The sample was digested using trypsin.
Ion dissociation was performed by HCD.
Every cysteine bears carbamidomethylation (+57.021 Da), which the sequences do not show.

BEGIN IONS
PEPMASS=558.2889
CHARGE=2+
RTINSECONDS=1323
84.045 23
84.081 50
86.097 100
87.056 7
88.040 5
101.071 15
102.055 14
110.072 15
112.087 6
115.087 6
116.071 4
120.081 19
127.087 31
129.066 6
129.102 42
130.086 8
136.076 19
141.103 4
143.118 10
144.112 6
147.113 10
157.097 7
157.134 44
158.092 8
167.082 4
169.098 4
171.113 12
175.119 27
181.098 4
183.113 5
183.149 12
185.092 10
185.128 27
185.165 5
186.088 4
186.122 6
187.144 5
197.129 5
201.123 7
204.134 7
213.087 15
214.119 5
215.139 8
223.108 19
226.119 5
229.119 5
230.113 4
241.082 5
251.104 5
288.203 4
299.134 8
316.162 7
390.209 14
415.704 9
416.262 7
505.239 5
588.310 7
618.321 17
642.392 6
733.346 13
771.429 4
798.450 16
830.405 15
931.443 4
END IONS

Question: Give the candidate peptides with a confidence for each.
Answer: AITPDLDQSR (confidence 99%)

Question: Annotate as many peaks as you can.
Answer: y1 (175.119), y3 (390.209), y4 (505.239), y5 (618.321), y6 (733.346), y7 (830.405), y7^2 (415.704), y8 (931.443), b2 (185.128), y1-NH3 (158.092), a2 (157.134), imm. Q-NH3 (84.045), imm. L/I (86.097), imm. D (88.040), imm. Q (101.071), imm. R-NH3 (112.087)

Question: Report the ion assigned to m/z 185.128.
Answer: At m/z 185.128 the ion is b2, which denotes the first 2 residues (AI), charge 1+.

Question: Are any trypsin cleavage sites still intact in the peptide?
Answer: None were missed.